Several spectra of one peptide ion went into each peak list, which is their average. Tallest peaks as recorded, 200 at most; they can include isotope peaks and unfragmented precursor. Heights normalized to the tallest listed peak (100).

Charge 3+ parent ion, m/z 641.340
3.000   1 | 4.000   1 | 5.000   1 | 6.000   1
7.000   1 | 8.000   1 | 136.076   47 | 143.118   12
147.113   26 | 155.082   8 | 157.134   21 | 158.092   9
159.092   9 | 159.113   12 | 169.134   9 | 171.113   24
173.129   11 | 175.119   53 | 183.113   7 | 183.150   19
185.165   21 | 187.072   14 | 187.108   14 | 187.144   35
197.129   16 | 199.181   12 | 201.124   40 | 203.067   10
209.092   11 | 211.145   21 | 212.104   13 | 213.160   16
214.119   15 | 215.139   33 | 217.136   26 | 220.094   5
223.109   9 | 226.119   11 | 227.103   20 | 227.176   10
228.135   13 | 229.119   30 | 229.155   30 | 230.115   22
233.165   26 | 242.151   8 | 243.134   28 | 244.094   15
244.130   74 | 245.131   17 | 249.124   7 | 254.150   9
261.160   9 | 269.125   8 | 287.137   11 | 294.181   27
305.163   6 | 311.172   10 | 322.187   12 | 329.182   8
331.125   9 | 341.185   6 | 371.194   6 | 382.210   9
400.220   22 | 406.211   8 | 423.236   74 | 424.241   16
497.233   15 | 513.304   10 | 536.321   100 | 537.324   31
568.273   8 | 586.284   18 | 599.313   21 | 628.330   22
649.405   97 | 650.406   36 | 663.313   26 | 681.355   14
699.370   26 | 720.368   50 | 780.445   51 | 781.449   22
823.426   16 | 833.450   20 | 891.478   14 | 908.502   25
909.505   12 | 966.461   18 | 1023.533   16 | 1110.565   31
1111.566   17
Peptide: IGASAIDALSDQMLITFR (confidence 99%)
Elemental formula: C84H140N22O27S
Calculated monoisotopic mass: 1920.9979 Da
Backbone bonds with an ion: 16 of 17
Species: Escherichia coli
Order not fixed by the main ion series: I1-G2
Assignments: 143.118 is a2, 158.092 is y1-NH3, 171.113 is b2, 175.119 is y1, 212.104 is int. ASA-H2O, 230.115 is int. ASA, 242.151 is b3, 287.137 is int. GASA, 305.163 is y2-NH3, 311.172 is b4-H2O, 322.187 is y2, 329.182 is b4, 331.125 is int. SDQ, 371.194 is int. AIDA, 382.210 is b5-H2O, 400.220 is b5, 406.211 is y3-NH3, 423.236 is y3, 424.241 is y3 13C, 513.304 is b6, 536.321 is y4, 537.324 is y4 13C, 628.330 is b7, 649.405 is y5, 650.406 is y5 13C, 681.355 is b8-H2O, 699.370 is b8, 780.445 is y6, 781.449 is y6 13C, 891.478 is y7-NH3, 908.502 is y7, 909.505 is y7 13C, 1023.533 is y8, 1110.565 is y9, 1111.566 is y9 13C

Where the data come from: The sample comes from Escherichia coli. The fragments were produced by HCD.